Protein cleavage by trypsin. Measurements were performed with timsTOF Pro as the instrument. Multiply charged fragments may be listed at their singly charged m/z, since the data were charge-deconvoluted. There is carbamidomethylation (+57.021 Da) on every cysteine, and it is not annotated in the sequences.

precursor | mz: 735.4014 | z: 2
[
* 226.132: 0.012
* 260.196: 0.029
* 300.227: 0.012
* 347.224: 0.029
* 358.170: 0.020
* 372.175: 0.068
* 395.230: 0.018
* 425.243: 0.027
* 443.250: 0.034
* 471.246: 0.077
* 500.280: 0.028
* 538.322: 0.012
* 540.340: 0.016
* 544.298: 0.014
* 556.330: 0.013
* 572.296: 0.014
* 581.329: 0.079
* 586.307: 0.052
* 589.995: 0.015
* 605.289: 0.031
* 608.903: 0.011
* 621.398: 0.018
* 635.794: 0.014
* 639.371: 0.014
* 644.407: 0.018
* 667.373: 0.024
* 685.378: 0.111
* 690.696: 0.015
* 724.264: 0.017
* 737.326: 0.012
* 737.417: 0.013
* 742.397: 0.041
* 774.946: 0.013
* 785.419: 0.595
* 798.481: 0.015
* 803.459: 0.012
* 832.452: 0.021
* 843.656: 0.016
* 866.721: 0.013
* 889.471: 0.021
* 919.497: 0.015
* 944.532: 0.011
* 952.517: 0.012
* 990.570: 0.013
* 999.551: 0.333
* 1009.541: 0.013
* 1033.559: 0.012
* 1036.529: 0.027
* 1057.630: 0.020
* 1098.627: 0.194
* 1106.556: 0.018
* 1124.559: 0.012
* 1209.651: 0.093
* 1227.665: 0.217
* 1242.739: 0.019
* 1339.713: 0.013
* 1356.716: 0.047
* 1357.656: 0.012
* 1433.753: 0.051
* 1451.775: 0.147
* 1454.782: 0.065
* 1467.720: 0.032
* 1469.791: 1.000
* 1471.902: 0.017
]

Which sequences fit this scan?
{"LEEVK(+86.04)GFFSSLK": "high"}

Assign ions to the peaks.
1469.791 parent+, 785.419 y7+, 999.551 y8+, 1227.665 y10+, 1098.627 y9+, 685.378 b5+, 1209.651 y10-H2O+, 581.329 y5+, 471.246 b4+, 372.175 b3+, 1356.716 y11+, 742.397 b6+, 443.250 a4+, 260.196 y2+, 347.224 y3+, 500.280 y8++, 1036.529 b8+, 667.373 b5-H2O+, 889.471 b7+, 572.296 EEVK(+86.04) internal

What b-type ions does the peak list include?
b3, b4, b5, b6, b7 and b8.